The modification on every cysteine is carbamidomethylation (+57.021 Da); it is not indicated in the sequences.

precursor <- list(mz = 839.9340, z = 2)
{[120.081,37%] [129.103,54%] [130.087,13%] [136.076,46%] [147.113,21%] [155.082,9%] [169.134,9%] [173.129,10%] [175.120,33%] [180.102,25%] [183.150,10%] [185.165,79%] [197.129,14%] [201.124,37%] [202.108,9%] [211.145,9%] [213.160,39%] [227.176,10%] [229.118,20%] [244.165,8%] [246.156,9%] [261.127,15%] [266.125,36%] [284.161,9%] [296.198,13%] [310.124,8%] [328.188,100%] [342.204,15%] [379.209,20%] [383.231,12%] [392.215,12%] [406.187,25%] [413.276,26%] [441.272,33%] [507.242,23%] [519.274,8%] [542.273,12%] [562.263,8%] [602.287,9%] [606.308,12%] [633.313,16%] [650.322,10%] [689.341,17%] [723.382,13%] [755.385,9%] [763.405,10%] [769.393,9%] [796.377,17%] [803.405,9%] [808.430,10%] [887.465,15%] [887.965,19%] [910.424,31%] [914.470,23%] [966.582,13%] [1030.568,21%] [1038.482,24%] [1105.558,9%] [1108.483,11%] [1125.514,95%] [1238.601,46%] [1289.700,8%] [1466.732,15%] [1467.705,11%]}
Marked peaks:
- 175.12: y(1)
- 246.16: y(2)
- 406.19: y(3)
- 519.27: y(4)
- 633.31: y(5)
- 796.38: y(6)
- 910.42: y(7)
- 1038.48: y(8)
- 1125.51: y(9)
- 1238.60: y(10)
- 213.16: b(2)
- 328.19: b(3)
- 441.27: b(4)
- 1108.48: y(9)-NH3
- 185.17: a(2)
- 413.28: a(4)
- 173.13: int(LS-CO)
- 201.12: int(LS)
- 227.18: int(IL)
- 229.12: int(DI)
- 342.20: int(DIL)
- 136.08: Imm-Y
Sequence: LVDILSQNYNICAR
Match probability: 0.99
PTMs: only the fixed ones; Formula: C72H119N21O23S; Calculated monoisotopic mass: 1677.8508 Da; Precursor error: +1.6 ppm; Cleavages seen: 12 of 13; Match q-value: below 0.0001; Protein: Adenylosuccinate synthetase (Esi_0308_0007, D7FWL0); Protein positions: 77-90; Species: Ectocarpus siliculosus

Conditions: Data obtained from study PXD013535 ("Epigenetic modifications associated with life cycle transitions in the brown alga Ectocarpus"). Source organism: Ectocarpus siliculosus. Recorded for this sample: strain: Ec32; material: histones from isolated nuclei; extract: acid-extracted histones, SDS-PAGE gel band, protease digest. Digestion protease: trypsin. Spectra were recorded on Q Exactive HF-X using HCD fragmentation.